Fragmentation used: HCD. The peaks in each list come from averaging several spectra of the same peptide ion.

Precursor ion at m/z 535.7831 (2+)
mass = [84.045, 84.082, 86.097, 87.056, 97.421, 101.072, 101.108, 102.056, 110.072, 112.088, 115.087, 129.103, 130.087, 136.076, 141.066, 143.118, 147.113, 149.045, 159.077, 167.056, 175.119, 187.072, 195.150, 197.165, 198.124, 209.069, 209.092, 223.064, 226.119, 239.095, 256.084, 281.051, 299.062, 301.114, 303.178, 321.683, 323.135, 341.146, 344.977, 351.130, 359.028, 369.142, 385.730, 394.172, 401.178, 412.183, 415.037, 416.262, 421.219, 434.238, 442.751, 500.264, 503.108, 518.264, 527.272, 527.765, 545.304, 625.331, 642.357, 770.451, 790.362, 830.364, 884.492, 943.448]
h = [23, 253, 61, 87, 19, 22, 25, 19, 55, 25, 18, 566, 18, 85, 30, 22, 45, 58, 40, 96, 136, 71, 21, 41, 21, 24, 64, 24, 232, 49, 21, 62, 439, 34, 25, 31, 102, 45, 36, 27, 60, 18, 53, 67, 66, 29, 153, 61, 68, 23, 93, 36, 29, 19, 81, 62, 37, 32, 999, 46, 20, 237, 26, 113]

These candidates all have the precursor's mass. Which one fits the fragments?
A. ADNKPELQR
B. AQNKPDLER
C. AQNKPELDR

Answer: A
A count of matched b and y ions gives 13 for A, 2 for B and 2 for C.

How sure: secure
Peak identities:
imm(E-H2O) 84.045
imm(K-NH3) 84.082
imm(L/I) 86.097
imm(N) 87.056
imm(Q) 101.072
imm(K) 101.108
imm(E) 102.056
imm(R-NH3) 112.088
a(2) 159.077
y(1) 175.119
b(2) 187.072
b(3) 301.114
y(2) 303.178
y(5)++ 321.683
y(6)++ 385.730
b(4)-NH3 412.183
y(3) 416.262
y(7)-NH3++ 434.238
y(7)++ 442.751
y(8)++ 500.264
parent-NH3++ 527.272
parent-NH3++ 13C 527.765
y(4) 545.304
y(5)-NH3 625.331
y(5) 642.357
y(6) 770.451
y(7) 884.492